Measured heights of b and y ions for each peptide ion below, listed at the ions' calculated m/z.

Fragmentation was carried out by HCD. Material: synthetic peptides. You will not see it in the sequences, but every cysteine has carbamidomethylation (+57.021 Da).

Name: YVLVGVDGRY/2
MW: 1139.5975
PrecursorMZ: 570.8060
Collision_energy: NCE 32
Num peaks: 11
182.08 1 y(1)
263.14 74 b(2)
376.22 24 b(3)
383.20 1 y(7)(2+)
395.20 28 y(3)
510.23 10 y(4)
609.30 8 y(5)
666.32 100 y(6)
765.39 53 y(7)
878.47 69 y(8)
977.54 4 y(9)

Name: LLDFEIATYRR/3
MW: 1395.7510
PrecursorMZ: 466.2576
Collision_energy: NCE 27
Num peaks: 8
175.12 2 y(1)
227.18 5 b(2)
342.20 1 b(3)
390.23 3 y(6)(2+)
454.75 3 y(7)(2+)
528.29 22 y(8)(2+)
585.80 100 y(9)(2+)
642.34 35 y(10)(2+)

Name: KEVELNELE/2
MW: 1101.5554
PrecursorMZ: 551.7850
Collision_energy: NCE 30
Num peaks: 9
148.06 62 y(1)
261.14 25 y(2)
357.21 6 b(3)
421.72 16 b(7)(2+)
486.26 15 b(4)
599.34 26 b(5)
713.38 27 b(6)
842.43 100 b(7)
955.51 23 b(8)

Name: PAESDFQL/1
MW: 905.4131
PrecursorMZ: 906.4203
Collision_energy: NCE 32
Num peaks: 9
169.10 42 b(2)
260.16 11 y(2)
298.14 58 b(3)
385.17 29 b(4)
407.23 4 y(3)
500.20 100 b(5)
609.29 1 y(5)
647.27 29 b(6)
775.33 20 b(7)

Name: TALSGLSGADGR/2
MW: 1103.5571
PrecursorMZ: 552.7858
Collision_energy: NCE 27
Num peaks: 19
173.09 53 b(2)
232.14 15 y(2)
286.18 21 b(3)
347.17 4 y(3)
373.21 10 b(4)
410.20 3 y(9)(2+)
418.20 4 y(4)
430.23 7 b(5)
466.74 20 y(10)(2+)
475.23 29 y(5)
502.26 1 y(11)(2+)
543.31 6 b(6)
562.26 66 y(6)
630.35 2 b(7)
675.34 18 y(7)
732.36 60 y(8)
819.40 100 y(9)
932.48 32 y(10)
1003.52 1 y(11)

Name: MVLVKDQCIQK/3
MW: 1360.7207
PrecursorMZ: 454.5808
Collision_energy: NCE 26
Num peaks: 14
147.11 5 y(1)
231.12 19 b(2)
275.17 3 y(2)
344.20 2 b(3)
388.26 1 y(3)
460.24 31 y(7)(2+)
509.77 23 y(8)(2+)
548.29 2 y(4)
566.31 100 y(9)(2+)
615.85 44 y(10)(2+)
676.34 4 y(5)
791.37 12 y(6)
919.47 14 y(7)
1018.53 2 y(8)

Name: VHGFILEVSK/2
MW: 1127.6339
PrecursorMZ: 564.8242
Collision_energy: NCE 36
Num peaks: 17
147.11 25 y(1)
234.14 59 y(2)
237.13 100 b(2)
294.16 19 b(3)
333.21 28 y(3)
441.22 10 b(4)
462.26 15 y(4)
515.29 67 y(9)(2+)
554.31 13 b(5)
575.34 18 y(5)
667.39 8 b(6)
688.42 12 y(6)
796.44 26 b(7)
835.49 10 y(7)
892.51 59 y(8)
895.50 2 b(8)
1029.57 1 y(9)

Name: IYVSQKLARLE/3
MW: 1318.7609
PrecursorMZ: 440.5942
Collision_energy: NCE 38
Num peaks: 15
148.06 4 y(1)
261.14 7 y(2)
277.15 10 b(2)
365.23 10 y(6)(2+)
417.25 14 y(3)
429.26 2 y(7)(2+)
472.78 25 y(8)(2+)
488.28 64 y(4)
522.31 10 y(9)(2+)
601.37 100 y(5)
603.85 5 y(10)(2+)
729.46 66 y(6)
857.52 16 y(7)
944.55 58 y(8)
1043.62 4 y(9)